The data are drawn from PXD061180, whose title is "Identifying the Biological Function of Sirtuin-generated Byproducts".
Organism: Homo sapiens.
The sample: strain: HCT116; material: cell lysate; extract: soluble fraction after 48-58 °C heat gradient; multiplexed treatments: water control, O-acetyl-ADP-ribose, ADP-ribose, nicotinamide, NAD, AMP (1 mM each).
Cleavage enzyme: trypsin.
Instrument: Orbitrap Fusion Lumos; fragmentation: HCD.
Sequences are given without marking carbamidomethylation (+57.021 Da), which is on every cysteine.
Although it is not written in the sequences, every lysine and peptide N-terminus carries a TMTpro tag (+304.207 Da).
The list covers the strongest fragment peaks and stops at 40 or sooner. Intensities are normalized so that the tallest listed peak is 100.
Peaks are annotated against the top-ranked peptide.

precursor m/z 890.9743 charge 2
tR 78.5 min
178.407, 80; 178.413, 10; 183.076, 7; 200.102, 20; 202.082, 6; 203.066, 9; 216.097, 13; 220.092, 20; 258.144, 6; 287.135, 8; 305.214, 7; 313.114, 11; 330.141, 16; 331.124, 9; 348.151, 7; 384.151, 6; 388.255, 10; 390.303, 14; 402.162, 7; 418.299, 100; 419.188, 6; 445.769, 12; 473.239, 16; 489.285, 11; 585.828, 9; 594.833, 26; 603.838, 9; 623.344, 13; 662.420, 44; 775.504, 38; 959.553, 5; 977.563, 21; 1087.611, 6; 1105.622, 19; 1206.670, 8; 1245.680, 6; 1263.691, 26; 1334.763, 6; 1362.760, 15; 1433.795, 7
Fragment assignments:
220.09,y(2)
348.15,y(3)
419.19,y(4)
418.30,b(1)
662.42,b(3)
775.50,b(4)
977.56,b(6)
1105.62,b(7)
1206.67,b(8)
1263.69,b(9)
1362.76,b(10)
1433.80,b(11)
202.08,y(2)-H2O
203.07,y(2)-NH3
330.14,y(3)-H2O
331.12,y(3)-NH3
402.16,y(4)-NH3
959.55,b(6)-H2O
1087.61,b(7)-H2O
1245.68,b(9)-H2O
390.30,a(1)
1334.76,a(10)
200.10,internal-AQ
216.10,internal-SQ
258.14,internal-TGV
287.14,internal-QTG
473.24,internal-PFLD
305.21,tag ion
Top candidate: LPFLDSQTGVAQSN (confidence 99%)
Modified residues: only the fixed ones
Calculated mass: 1779.9328 Da
Intensity explained: 69%
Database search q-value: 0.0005
From protein: Zinc finger protein ubi-d4 (DPF2, Q92785)
Protein positions: 39-52
Taxon: Homo sapiens
Termini: one end was not made by the enzyme
Order not shown by the fragments: P2-F3, D5-S6, S13-N14